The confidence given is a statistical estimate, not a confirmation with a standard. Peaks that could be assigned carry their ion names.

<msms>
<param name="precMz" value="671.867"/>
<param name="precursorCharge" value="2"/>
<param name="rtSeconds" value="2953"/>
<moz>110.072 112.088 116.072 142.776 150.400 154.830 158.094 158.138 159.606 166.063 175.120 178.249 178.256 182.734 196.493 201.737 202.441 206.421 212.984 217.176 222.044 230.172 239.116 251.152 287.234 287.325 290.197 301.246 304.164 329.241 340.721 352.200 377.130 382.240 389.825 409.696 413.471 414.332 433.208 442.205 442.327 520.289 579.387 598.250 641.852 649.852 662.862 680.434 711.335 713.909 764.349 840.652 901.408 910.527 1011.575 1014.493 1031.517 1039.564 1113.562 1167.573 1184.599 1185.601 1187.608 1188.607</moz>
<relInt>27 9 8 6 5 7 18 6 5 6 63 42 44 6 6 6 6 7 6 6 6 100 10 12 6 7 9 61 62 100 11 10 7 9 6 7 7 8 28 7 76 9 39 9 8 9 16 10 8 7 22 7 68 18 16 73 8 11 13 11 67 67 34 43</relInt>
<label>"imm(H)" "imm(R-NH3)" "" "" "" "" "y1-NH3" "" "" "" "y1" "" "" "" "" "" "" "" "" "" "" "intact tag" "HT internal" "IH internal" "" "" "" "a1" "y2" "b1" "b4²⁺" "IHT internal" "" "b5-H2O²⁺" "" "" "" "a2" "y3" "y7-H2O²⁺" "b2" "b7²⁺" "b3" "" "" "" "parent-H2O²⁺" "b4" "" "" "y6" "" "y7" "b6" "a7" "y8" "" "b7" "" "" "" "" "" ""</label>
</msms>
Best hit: [TMT6plex]-VIHTTEEER
Estimated probability: 0.99
Modifications: a TMT 6/10/11-plex tag on the N-terminus
Chemical formula: C54[13C]4H96N15[15N]O20
Calculated monoisotopic mass: 1341.7091 Da
Share of listed intensity explained: 63%
Cleavages seen: 7 of 8
Protein's organism: Desulfitobacterium hafniense
Observed mass: 1341.719 Da

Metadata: Sampled organism(s): Desulfitobacterium hafniense DCB-2. Proteolysis was carried out with trypsin. The instrument was Orbitrap Fusion Lumos, and the fragmentation method was HCD.